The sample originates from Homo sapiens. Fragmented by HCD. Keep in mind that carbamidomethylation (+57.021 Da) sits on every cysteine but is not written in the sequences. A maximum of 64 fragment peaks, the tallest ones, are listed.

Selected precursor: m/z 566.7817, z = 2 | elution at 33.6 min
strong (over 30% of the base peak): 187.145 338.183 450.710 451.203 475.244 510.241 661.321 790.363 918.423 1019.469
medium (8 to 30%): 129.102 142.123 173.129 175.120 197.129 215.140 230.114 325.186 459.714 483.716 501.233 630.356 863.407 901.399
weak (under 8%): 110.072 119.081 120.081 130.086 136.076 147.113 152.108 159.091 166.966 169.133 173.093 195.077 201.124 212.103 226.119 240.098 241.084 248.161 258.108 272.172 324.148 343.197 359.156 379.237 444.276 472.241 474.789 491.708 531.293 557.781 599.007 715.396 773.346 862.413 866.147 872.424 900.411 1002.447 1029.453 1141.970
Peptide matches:
1) ITQEWHYR (prob. 99%)
PTMs: none
Elemental formula: C52H73N15O14
Theoretical neutral mass: 1131.5461 Da
Protein: Oxysterol-binding protein-related protein 5 (OSBPL5, Q9H0X9)
Protein positions: 701-708
Organism: Homo sapiens
Precursor neutral mass: 1131.549 Da
Annotated peaks: H immonium 110.07 | Y immonium 136.08 | W immonium 159.09 | y1 175.12 | a2 187.15 | b2-H2O 197.13 | int TQ-H2O 212.10 | b2 215.14 | int TQ 230.11 | int QE-H2O 240.10 | int QE 258.11 | int WH 324.15 | b3-H2O 325.19 | y2 338.18 | b3 343.20 | int TQE 359.16 | y6-H2O++ 450.71 | y6-NH3++ 451.20 | y6++ 459.71 | b4 472.24 | y3 475.24 | y7-H2O++ 501.23 | y7++ 510.24 | precursor-H2O++ 557.78 | y4 661.32 | y5-NH3 773.35 | y5 790.36 | y6-H2O 900.41 | y6-NH3 901.40 | y6 918.42 | y7-NH3 1002.45 | y7 1019.47